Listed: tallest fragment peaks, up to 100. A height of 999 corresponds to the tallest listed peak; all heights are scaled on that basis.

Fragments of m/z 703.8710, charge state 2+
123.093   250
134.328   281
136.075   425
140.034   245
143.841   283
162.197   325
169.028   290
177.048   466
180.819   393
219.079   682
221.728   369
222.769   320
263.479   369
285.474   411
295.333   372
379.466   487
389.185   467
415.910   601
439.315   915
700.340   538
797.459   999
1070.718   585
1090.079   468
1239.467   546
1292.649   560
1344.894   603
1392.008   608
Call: M(ox)AGLVPVLYVNQS (prob. 0.90)
Modified residues: oxidation on M1 | Theoretical neutral mass: 1405.7275 Da | Error: -0.1 ppm | Intensity explained: 20% | Cleavages seen: 3 of 12 | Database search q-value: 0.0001 | Order taken from the database: M1-A2, G3-L4, V5-L8, Y9-S13
Matched peaks:
136.075	immonium Y
219.079	b2
389.185	b4
797.459	b8

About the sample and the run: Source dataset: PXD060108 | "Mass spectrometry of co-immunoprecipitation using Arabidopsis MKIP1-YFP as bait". Organism: Arabidopsis thaliana. Soluble leaf proteins immunoprecipitated with anti-YFP µMACS beads; TCA precipitation, microwave trypsin digestion, optional Phoenix cleanup; nanoAcquity C18 90-min gradient, Q Exactive DDA top12 HCD; MaxQuant. The protease used was trypsin. Mass spectrometer: Q Exactive. Note that fragments of known charge are reported as if singly charged.